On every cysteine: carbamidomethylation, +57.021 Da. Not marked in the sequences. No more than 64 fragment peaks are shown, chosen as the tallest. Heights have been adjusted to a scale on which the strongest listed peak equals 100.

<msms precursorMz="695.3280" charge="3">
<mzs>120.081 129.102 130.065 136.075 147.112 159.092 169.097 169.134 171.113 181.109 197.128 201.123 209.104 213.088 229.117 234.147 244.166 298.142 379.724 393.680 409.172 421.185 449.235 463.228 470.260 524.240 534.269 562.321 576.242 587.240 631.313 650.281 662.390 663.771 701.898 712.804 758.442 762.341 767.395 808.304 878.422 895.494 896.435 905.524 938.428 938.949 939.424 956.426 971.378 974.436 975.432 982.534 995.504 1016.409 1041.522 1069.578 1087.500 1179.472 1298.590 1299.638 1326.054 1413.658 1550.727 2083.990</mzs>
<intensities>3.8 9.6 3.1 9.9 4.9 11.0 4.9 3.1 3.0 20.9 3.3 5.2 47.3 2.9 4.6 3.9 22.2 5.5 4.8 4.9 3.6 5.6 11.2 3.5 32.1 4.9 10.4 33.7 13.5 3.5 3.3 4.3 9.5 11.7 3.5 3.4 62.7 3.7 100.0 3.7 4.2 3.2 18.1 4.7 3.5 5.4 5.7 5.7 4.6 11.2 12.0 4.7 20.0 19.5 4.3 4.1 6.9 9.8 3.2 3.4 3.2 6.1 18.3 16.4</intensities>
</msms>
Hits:
#1 HAPDIHN(deam)DDYFPVLGASSK, firm, 98%
Molecular formula: C93H134N24O31
Precursor error: -1.2 ppm
Matched intensity: 50%
Backbone bonds with an ion: 12 of 18
Protein match: Protein CDV3 homolog (LOC113504094, A0A7E5WMP0)
Location: 158-176
Taxon: Trichoplusia ni
Neutral mass: 2082.962 Da
Order not shown by the fragments: H1-A2, P3-D4, P12-V13, G15-S17
Peak annotations:
- 120.081: imm(F)
- 129.102: y1-H2O
- 136.075: imm(Y)
- 147.112: y1
- 169.097: int(AP)
- 169.134: int(PV-CO)
- 171.113: int(LG)
- 181.109: a2
- 197.128: int(PV)
- 201.123: int(DI-CO)
- 209.104: b2
- 213.088: int(PD)
- 229.117: int(DI)
- 234.147: y2
- 379.724: y8++
- 393.680: b7++
- 421.185: b4
- 449.235: y5
- 463.228: int(PDIH)
- 534.269: b5
- 562.321: y6
- 663.771: b11++
- 758.442: y8
- 905.524: y9
- 938.428: y17++
- 1016.409: b9
- 1179.472: b10
- 1413.658: y13
- 1550.727: y14
- 2083.990: precursor

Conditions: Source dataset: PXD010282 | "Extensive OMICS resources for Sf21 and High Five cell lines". The study's record names Spodoptera frugiperda and Trichoplusia ni. Proteins were subjected to digestion with trypsin. Processing: isotope clusters collapsed and converted to charge 1; other peaks left as measured.